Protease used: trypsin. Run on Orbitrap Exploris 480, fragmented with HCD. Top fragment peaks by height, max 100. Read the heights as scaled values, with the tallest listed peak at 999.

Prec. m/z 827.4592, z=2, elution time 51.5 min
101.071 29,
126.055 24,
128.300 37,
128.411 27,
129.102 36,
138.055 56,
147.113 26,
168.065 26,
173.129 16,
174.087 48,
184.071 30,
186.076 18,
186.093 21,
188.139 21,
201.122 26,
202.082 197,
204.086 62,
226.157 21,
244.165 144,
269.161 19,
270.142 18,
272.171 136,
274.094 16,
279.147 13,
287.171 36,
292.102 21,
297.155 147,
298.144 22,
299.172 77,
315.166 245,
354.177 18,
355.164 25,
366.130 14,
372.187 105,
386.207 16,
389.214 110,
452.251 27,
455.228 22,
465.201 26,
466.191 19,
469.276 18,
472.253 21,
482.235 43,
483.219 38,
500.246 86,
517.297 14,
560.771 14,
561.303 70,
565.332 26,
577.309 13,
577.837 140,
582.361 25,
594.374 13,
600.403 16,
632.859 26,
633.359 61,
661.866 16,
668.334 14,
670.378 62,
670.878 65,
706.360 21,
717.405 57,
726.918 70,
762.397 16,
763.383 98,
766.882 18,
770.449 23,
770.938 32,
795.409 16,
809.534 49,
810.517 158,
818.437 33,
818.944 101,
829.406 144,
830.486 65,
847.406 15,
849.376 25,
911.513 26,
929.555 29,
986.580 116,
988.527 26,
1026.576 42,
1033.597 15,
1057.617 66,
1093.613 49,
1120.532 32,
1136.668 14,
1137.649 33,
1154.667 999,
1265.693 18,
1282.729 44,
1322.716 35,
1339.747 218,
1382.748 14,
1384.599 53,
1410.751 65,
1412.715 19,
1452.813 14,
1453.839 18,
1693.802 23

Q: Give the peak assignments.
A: 147.113 (y1 +K) | 244.165 (y2 +P) | 561.303 (y5 +PGY) | 717.405 (y6 +R) | 830.486 (y7 +I) | 929.555 (y8 +V) | 986.580 (y9 +G) | 1057.617 (y10 +A) | 1154.667 (y11 +P) | 577.837 (y11++) | 1282.729 (y12 +Q) | 1339.747 (y13 +G) | 670.378 (y13++) | 726.918 (y14++ +I) | 202.082 (b2 +NS) | 315.166 (b3 +I) | 372.187 (b4 +G) | 500.246 (b5 +Q) | 668.334 (b7 +PA) | 1093.613 (b11) | 1410.751 (b14 +PGY) | 129.102 (y1-H2O) | 226.157 (y2-H2O) | 1137.649 (y11-NH3) | 1265.693 (y12-NH3) | 633.359 (y12-NH3++) | 1322.716 (y13-NH3) | 661.866 (y13-NH3++) | 184.071 (b2-H2O) | 297.155 (b3-H2O) | 354.177 (b4-H2O) | 355.164 (b4-NH3) | 482.235 (b5-H2O) | 483.219 (b5-NH3) | 174.087 (a2) | 287.171 (a3) | 472.253 (a5) | 1382.748 (a14) | 818.944 (precursor-NH3++) | 173.129 (int. SI-CO) | 201.122 (int. SI) | 299.172 (int. IGQ) | 594.374 (int. PAGVIR) | 101.071 (imm Q) | 670.878 (y13++ isotope)

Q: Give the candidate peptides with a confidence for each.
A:
1) NSIGQPAGVIRPGYPK	99%
Apparently also in the isolation window: SYDVAPHALAEDDPR (2+, m/z 828.39): 272.171 (y2) | 366.130 (b3) | 465.201 (b4) | 1120.532 (y10) | 1384.599 (b13)